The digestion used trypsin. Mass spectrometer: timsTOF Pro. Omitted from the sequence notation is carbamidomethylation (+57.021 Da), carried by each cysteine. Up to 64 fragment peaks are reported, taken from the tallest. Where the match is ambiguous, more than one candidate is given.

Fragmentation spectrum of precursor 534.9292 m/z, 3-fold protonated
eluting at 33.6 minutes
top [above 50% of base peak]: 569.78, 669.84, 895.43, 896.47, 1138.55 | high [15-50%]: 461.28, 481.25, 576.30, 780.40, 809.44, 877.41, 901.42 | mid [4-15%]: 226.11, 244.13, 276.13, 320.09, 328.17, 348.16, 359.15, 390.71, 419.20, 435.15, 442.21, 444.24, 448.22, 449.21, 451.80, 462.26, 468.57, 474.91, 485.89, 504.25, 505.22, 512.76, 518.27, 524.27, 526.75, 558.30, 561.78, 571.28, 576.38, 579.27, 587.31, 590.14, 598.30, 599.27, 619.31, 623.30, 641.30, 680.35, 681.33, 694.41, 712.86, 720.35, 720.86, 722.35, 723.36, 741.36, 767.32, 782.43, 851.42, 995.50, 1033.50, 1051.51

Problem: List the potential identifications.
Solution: YTTVSGVDGFDGTRK
Conf.: 99%
Alternative assignments: n/a

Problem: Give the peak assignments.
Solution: 244.13 internal VSG; 348.16 b3-H2O; 359.15 internal SGVD; 390.71 y7++; 435.15 internal DGFD; 448.22 y8++; 461.28 y4; 558.30 y5-H2O; 569.78 y11++; 576.30 y5; 619.31 y12++; 669.84 y13++; 720.35 y14++; 720.86 y14++ iso1; 780.40 y7; 877.41 y8-H2O; 895.43 y8; 1033.50 y10-H2O; 1051.51 y10; 1138.55 y11